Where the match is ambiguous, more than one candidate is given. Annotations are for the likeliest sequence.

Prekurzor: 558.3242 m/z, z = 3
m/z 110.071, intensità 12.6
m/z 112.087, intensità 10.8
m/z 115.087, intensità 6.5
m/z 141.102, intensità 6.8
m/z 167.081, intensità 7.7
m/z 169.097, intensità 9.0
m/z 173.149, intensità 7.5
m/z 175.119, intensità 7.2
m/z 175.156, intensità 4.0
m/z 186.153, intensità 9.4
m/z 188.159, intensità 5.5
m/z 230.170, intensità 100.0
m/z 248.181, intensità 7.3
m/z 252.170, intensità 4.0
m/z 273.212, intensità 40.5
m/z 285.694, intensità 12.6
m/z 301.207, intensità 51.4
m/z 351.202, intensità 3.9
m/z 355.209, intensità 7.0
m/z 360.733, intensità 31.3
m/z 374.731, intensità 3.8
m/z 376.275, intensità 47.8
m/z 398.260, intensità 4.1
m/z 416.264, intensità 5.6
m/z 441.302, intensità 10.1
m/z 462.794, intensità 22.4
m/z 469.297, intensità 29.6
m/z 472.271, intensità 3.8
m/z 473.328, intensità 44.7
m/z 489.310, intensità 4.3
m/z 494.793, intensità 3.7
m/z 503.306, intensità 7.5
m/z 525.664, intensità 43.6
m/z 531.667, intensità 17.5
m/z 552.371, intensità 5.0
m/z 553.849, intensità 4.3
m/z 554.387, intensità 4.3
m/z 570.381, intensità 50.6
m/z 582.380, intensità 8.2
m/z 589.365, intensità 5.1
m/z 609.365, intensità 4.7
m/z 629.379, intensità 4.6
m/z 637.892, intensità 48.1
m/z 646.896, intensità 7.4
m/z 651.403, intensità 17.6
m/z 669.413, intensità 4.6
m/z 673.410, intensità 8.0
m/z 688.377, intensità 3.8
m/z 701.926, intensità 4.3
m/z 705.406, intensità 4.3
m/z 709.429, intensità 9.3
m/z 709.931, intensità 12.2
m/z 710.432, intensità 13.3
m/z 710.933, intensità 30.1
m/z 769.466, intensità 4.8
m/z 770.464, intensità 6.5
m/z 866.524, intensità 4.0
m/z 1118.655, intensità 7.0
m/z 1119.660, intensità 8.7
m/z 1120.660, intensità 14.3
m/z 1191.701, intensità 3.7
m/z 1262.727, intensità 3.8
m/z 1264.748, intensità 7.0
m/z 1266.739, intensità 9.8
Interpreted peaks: 112.087 imm(R-NH3) | 141.102 int(PA-CO) | 169.097 int(PA) | 230.170 whole tag | 273.212 a1 | 285.694 y3²⁺ | 301.207 b1 | 355.209 int(PTR) | 376.275 y1 | 398.260 b2 | 441.302 a3 | 462.794 y6²⁺ | 469.297 b3 | 473.328 y2 | 503.306 b8-H3PO4²⁺ | 525.664 prec-H3PO4³⁺ | 552.371 y3-H2O | 553.849 y8-H3PO4²⁺ | 554.387 a4 | 570.381 y3 | 582.380 b4 | 589.365 y9-H3PO4²⁺ | 637.892 y10-H3PO4²⁺ | 651.403 b5-H3PO4
Proposed peptide: [TMT6plex]-APALS[Phospho]PTRPPK[TMT6plex]
Est. probability: 0.98
Mods: a TMT 6/10/11-plex tag on the N-terminus, phosphorylation on S5 and a TMT 6/10/11-plex tag on K11 | Calculated monoisotopic mass: 1671.9479 Da | Mass error: +1.7 ppm | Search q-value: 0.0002 | Measured neutral mass: 1671.951 Da

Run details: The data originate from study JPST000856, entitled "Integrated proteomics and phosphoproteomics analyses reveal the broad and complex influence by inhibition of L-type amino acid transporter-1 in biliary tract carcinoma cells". Source species: Homo sapiens. Sample details: strain: HuCCT1; material: biliary tract cancer cells; extract: IMAC phosphopeptide enrichment. Proteins were subjected to digestion with trypsin. Acquisition was done on Q Exactive.